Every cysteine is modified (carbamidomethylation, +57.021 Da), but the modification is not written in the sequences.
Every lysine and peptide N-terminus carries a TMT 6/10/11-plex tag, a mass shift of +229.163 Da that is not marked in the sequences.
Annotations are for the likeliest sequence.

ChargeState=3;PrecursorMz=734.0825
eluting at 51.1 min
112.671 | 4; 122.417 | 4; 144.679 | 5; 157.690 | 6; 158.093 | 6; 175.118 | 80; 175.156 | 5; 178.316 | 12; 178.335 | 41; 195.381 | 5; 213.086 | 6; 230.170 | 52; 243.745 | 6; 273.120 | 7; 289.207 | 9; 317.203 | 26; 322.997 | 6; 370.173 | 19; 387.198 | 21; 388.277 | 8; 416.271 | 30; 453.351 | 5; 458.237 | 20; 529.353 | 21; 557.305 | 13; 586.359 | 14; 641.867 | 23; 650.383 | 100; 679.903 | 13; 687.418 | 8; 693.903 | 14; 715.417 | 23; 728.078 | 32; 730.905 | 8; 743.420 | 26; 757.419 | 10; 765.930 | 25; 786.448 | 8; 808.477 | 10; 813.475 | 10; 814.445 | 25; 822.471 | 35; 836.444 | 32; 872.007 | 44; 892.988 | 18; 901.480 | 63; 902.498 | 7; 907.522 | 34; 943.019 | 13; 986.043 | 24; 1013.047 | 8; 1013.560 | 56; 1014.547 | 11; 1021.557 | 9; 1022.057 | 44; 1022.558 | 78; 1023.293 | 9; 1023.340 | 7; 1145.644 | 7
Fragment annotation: 175.118 -> y1 +R, 387.198 -> y3 +PD, 458.237 -> y4 +A, 557.305 -> y5 +V, 757.419 -> y7 +SL, 814.445 -> y8 +G, 586.359 -> y9^2+ +K, 650.383 -> y10^2+ +Q, 743.420 -> y12^2+ +AD, 836.444 -> y14^2+ +GE, 892.988 -> y15^2+ +L, 317.203 -> b1 +S, 416.271 -> b2 +V, 529.353 -> b3 +L, 715.417 -> b5 +GE, 786.448 -> b6 +A, 901.480 -> b7 +D, 693.903 -> b9^2+ +QK, 765.930 -> b11^2+ +GS, 822.471 -> b12^2+ +L, 872.007 -> b13^2+ +V, 907.522 -> b14^2+ +A, 1013.560 -> b16^2+ +PD, 158.093 -> y1-NH3, 273.120 -> y2-NH3, 370.173 -> y3-NH3, 641.867 -> y10-NH3^2+, 813.475 -> b12-H2O^2+, 289.207 -> a1, 388.277 -> a2, 687.418 -> a5, 728.078 -> p-H2O^3+, 213.086 -> PD internal, 230.170 -> whole tag
Best hit: SVLGEADQKGSLVAPDR - confident, 99%
Theoretical neutral mass: 2199.2265 Da | Precursor error: -0.4 ppm | Organism: Homo sapiens | Precursor neutral mass: 2199.226 Da

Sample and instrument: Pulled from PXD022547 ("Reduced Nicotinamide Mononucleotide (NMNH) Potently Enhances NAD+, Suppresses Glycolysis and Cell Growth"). The specimen is from Homo sapiens. Sample conditions: material: cultured cells. Protein cleavage by trypsin. Which instrument and fragmentation? Orbitrap Fusion Lumos and HCD.